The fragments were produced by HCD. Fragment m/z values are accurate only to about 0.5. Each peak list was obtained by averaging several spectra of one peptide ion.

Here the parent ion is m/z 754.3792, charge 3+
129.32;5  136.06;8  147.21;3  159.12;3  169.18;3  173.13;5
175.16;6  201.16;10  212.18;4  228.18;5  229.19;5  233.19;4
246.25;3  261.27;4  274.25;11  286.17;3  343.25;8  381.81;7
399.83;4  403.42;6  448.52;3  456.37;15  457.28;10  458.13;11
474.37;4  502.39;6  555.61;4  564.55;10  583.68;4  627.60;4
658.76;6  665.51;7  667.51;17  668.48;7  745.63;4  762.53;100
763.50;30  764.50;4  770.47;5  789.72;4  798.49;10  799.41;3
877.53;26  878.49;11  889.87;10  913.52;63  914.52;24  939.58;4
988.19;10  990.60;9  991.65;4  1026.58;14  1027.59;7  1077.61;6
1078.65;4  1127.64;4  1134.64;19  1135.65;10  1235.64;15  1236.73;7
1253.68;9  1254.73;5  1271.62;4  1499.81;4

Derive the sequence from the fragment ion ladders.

The precursor ion (m/z 754.3792, charge 3+) has a neutral mass of 2260.116 Da.

Beginning at water plus a proton (19.018), read the y ions from the C-terminus:
y1 175.16: +156.14 = R
y2 274.25: +99.09 = V
y3 403.42: +129.17 = E
y4 502.39: +98.97 = V
y5 665.51: +163.12 = Y
y6 762.53: +97.02 = P
y7 877.53: +115.00 = D
y8 990.60: +113.07 = L/I
y9 1077.61: +87.01 = S
y10 1134.64: +57.03 = G
y11 1235.64: +101.00 = T
From the last y ion to the intact peptide (MH+): 1025.48 = an open gap

The b-ion series, read from the N-terminus, with a start of 1.007 (one proton):
b2 228.18: +227.17 = a gap (could be A + R, or K/Q + V, or L/I + N, in either order)
b3 343.25: +115.07 = D
b4 456.37: +113.12 = L/I
b6 667.51: +211.14 = a gap (could be N + P, in either order)
b7 798.49: +130.98 = M
b8 913.52: +115.03 = D
b9 1026.58: +113.06 = L/I
b10 1127.64: +101.06 = T
b12 1271.62: +143.98 = a gap (could be G + S, in either order)
b14 1499.81: +228.19 = a gap (could be D + L/I, or E + V, or M + P, or N + N, in either order)

So far the sequence reads (227.17 Da)DL(211.14 Da)MDLTGSLDPYVEVR, with masses in place of the unread parts. L = Leu or Ile.

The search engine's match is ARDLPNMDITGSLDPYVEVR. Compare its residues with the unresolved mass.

- AR: calculated 227.138, observed 227.17
- PN: calculated 211.096, observed 211.14
Calculated mass 2260.116 Da; observed 2260.116 Da.

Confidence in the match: 0.99
Fragment annotation:
| m/z | ion |
|---|---|
| 175.16 | y1 |
| 274.25 | y2 |
| 403.42 | y3 |
| 502.39 | y4 |
| 665.51 | y5 |
| 762.53 | y6 |
| 381.81 | y6 2+ |
| 877.53 | y7 |
| 990.60 | y8 |
| 1077.61 | y9 |
| 1134.64 | y10 |
| 1235.64 | y11 |
| 228.18 | b2 |
| 343.25 | b3 |
| 456.37 | b4 |
| 667.51 | b6 |
| 798.49 | b7 |
| 399.83 | b7 2+ |
| 913.52 | b8 |
| 1026.58 | b9 |
| 1127.64 | b10 |
| 564.55 | b10 2+ |
| 1271.62 | b12 |
| 1499.81 | b14 |
| 1253.68 | b12-H2O |
| 770.47 | a7 |
| 136.06 | immonium Y |
| 668.48 | b6 13C |
| 763.50 | y6 13C |
| 799.41 | b7 13C |
| 878.49 | y7 13C |
| 914.52 | b8 13C |
| 991.65 | y8 13C |
| 1027.59 | b9 13C |
| 1078.65 | y9 13C |
| 1135.65 | y10 13C |
| 1236.73 | y11 13C |
| 1254.73 | b12-H2O 13C |